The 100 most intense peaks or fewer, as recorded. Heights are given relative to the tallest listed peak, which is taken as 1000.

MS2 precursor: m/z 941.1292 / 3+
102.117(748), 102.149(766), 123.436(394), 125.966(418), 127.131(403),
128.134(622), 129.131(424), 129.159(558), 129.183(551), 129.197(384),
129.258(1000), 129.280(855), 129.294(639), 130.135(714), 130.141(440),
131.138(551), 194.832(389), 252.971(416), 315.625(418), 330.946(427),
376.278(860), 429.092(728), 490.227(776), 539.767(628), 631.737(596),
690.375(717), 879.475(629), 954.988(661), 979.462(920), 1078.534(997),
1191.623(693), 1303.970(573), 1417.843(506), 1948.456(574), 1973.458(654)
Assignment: (+229.16)-MSEIC(+57.02)EVLVYSSWEAEDSTK(+229.16), probability 60%
Precursor neutral mass: 2820.366 Da
Assigned peaks: [(127.13, "reporter ion"), (128.13, "reporter ion"), (129.13, "reporter ion"), (130.14, "reporter ion"), (130.14, "reporter ion"), (131.14, "reporter ion"), (376.28, "y1"), (690.38, "b4"), (879.48, "y6"), (979.46, "b6")]

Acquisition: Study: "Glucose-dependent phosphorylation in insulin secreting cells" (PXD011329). Sample source (organism): Rattus norvegicus. Experimental condition: strain: INS-1E; material: cell lysate; medium: Krebs-Ringer bicarbonate HEPES buffer; multiplexed conditions: high glucose 16.7 mM and low glucose 2.5 mM at 5, 30 and 60 min. Enzymatic digestion was performed using trypsin. The mass spectrometer was LTQ Orbitrap Elite.